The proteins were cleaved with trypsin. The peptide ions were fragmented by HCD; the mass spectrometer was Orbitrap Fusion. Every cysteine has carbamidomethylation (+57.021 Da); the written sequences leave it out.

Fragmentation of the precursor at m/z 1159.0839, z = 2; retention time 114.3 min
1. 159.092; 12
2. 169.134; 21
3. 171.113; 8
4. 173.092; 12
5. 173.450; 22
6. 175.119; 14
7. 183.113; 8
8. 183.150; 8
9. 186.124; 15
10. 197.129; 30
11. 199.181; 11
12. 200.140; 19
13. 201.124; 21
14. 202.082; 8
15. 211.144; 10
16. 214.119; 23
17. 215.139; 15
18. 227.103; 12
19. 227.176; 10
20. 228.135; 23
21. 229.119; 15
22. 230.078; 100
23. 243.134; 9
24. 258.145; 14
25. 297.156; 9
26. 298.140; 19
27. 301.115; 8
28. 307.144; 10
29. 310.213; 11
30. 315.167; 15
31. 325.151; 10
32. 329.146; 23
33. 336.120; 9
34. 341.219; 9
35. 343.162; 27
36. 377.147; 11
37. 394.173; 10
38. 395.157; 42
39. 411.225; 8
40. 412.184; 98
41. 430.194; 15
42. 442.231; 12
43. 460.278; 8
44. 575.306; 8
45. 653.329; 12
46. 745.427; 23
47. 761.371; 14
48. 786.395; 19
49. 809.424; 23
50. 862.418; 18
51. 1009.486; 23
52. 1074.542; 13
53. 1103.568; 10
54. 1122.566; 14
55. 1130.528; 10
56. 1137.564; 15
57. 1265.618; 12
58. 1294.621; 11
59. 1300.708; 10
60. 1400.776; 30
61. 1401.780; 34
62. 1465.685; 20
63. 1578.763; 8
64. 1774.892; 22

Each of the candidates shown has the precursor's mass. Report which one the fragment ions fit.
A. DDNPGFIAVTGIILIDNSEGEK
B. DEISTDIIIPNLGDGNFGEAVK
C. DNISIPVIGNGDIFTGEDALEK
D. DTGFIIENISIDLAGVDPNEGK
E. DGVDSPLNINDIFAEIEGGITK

The answer is DNISIPVIGNGDIFTGEDALEK, option C. The matched b and y ions number 0 for A, 0 for B, 13 for C, 0 for D and 0 for E.

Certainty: 99%
Peak annotations: 460.278 y4, 575.306 y5, 761.371 y7, 862.418 y8, 1009.486 y9, 1122.566 y10, 1294.621 y12, 1465.685 y14, 1578.763 y15, 1774.892 y17, 230.078 b2, 343.162 b3, 430.194 b4, 258.145 y2-H2O, 325.151 b3-H2O, 412.184 b4-H2O, 202.082 a2, 315.167 a3, 310.213 IPV internal